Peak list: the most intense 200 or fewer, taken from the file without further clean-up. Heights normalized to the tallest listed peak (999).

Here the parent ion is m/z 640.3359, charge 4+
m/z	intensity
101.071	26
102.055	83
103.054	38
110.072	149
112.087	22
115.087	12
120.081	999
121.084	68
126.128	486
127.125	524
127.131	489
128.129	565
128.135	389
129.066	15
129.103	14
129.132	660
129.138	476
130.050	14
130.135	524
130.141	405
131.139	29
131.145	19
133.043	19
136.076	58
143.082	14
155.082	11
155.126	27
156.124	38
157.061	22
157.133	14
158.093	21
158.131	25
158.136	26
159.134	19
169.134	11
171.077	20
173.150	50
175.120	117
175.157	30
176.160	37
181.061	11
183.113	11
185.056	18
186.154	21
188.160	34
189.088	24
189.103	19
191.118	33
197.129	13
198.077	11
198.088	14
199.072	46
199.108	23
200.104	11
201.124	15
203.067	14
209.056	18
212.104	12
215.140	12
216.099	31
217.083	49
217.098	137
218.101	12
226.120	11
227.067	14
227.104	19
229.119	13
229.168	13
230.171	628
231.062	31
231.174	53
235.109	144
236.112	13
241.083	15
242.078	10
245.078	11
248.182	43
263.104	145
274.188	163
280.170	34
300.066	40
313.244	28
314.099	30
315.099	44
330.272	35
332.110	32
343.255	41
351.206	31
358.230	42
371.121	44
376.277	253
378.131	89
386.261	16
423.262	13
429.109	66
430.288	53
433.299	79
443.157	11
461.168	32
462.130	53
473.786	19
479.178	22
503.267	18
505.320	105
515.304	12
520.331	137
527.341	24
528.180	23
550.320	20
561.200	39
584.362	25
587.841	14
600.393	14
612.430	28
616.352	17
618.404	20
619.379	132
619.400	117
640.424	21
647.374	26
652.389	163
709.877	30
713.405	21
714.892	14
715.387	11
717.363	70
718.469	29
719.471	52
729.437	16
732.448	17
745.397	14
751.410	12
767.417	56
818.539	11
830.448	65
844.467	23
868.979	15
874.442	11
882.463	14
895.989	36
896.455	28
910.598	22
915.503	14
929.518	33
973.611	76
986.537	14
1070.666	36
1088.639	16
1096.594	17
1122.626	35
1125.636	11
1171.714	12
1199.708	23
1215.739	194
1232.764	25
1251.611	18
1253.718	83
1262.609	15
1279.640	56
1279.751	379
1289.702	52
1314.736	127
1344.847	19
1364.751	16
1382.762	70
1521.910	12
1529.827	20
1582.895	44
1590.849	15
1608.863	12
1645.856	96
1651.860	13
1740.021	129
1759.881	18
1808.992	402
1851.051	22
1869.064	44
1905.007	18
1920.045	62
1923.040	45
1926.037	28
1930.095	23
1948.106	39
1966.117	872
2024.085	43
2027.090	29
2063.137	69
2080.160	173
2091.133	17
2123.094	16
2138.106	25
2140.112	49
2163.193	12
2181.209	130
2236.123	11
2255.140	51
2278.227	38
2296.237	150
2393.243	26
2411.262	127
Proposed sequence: FDDTNPEK[TMT6plex]EK[TMT6plex]EDFEK[TMT6plex] (99%)
Mods: a TMT 6/10/11-plex tag on K8, a TMT 6/10/11-plex tag on K10 and a TMT 6/10/11-plex tag on K15; Molecular formula: C105[13C]12H179N22[15N]3O38; Matched intensity: 66%; Cleavages seen: 14 of 14; Organism: Homo sapiens; Observed mass: 2557.314 Da; Stretches of unproven order: none
Annotation:
376.277  y1
505.320  y2
652.389  y3
767.417  y4
896.455  y5
1253.718  y6
1382.762  y7
1740.021  y8
1869.064  y9
1966.117  y10
2080.160  y11
2181.209  y12
2296.237  y13
2411.262  y14
263.104  b2
378.131  b3
479.178  b4
1364.751  y7-H2O
1851.051  y9-H2O
1948.106  y10-H2O
2063.137  y11-NH3
2163.193  y12-H2O
2278.227  y13-H2O
2393.243  y14-H2O
461.168  b4-H2O
1645.856  b10-NH3
235.109  a2
189.088  int. DT-CO
198.088  int. TN-H2O
199.072  int. DT-H2O
199.108  int. PE-CO
203.067  int. DD-CO
212.104  int. NP
216.099  int. TN
217.083  int. DT
227.067  int. ED-H2O
227.104  int. PE
231.062  int. DD
245.078  int. ED
314.099  int. DDT-H2O
332.110  int. DDT
584.362  int. PEK[TMT6plex]
616.352  int. EK[TMT6plex]E
713.405  int. PEK[TMT6plex]E
973.611  int. EK[TMT6plex]EK[TMT6plex]
1070.666  int. PEK[TMT6plex]EK[TMT6plex]
1199.708  int. PEK[TMT6plex]EK[TMT6plex]E
102.055  imm. E
120.081  imm. F
230.171  intact tag
126.128  reporter ion
127.125  reporter ion
127.131  reporter ion
128.129  reporter ion
128.135  reporter ion
129.132  reporter ion
129.138  reporter ion
130.135  reporter ion
130.141  reporter ion
131.139  reporter ion
131.145  reporter ion
121.084  imm. F isotope
231.174  intact tag isotope
236.112  a2 isotope

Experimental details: The sample comes from Homo sapiens. Recorded for this sample: strain: iPSC line with NKX2-1 GFP and SFTPC tdTomato reporters; material: iPSC-derived alveolar epithelial type 2 cells; genotype: doxycycline-inducible KRAS G12D in AAVS1; extract: whole proteome; tmt mix: doxycycline vs vehicle. Protein cleavage by trypsin. The spectra were recorded on Q Exactive HF-X. Fragment peaks have been charge-reduced to 1+ wherever their charge could be determined.